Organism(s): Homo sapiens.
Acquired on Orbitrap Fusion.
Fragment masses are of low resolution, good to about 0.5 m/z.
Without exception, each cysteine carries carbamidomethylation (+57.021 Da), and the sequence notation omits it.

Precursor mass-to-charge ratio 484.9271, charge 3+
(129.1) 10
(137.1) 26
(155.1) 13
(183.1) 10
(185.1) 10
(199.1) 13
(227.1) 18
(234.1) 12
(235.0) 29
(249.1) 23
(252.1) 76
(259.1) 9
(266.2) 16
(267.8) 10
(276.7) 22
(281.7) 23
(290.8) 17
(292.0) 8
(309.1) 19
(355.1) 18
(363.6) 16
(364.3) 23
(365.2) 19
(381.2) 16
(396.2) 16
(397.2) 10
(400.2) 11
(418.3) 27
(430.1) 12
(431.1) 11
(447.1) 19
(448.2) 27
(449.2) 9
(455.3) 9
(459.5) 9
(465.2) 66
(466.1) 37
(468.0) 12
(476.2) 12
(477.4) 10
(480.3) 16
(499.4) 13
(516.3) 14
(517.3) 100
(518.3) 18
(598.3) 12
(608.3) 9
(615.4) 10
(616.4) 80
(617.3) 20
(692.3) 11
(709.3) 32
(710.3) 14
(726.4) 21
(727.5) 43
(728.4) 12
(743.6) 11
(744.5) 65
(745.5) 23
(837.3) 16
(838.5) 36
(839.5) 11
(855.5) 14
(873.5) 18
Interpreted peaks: 418.3 = y3; 517.3 = y4; 616.4 = y5; 744.5 = y6; 873.5 = y7; 309.1 = b3; 396.2 = b4; 290.8 = b6++; 709.3 = b7; 355.1 = b7++; 837.3 = b8; 137.1 = y1-H2O; 499.4 = y4-H2O; 235.0 = b2-NH3; 465.2 = b5-H2O; 155.1 = y1 or b3++; 234.1 = b2-H2O or y2-H2O; 252.1 = y2 or b2; 617.3 = y5 M+1; 710.3 = b7 M+1; 745.5 = y6 M+1
Best match: NHGSSPEQVVR[Label:13C(6)15N(4)]PK[Label:13C(6)15N(2)] 99%
Modified residues: a heavy SILAC label on R11 and a heavy SILAC label on K13 | Calculated mass: 1451.7600 Da | Matched intensity: 51% | Protein's organism: Homo sapiens | Neutral mass: 1451.759 Da | Order not shown by the fragments: N1-G3, S5-P6, R11-K13